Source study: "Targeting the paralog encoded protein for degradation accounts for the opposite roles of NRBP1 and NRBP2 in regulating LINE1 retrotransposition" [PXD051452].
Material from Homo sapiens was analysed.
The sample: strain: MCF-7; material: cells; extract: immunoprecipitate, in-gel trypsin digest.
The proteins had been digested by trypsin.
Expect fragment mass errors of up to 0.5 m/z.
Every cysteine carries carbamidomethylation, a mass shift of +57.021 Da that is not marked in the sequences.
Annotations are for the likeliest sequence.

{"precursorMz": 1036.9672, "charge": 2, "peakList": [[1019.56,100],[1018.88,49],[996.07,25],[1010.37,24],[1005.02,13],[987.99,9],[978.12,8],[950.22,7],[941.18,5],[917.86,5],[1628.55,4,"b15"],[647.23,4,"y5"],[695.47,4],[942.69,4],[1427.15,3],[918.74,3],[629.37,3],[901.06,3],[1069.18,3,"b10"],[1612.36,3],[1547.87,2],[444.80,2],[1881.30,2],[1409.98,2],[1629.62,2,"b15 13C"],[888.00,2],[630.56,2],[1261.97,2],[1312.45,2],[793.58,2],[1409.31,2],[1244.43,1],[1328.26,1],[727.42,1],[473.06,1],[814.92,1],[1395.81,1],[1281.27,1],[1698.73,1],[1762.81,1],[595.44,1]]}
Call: GPRPGRGDM[+15.9949]EQNDSDNRR
Probability correct: 0.90
Molecular formula: C78H129N33O32S
Monoisotopic mass: 2071.9202 Da
Precursor error: -0.2 ppm
Bond coverage: 3 of 17
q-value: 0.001
Species: Homo sapiens
Neutral mass: 2071.920 Da
Order not fixed by the main ion series: G1-E10, Q11-D13, S14-D15, N16-R18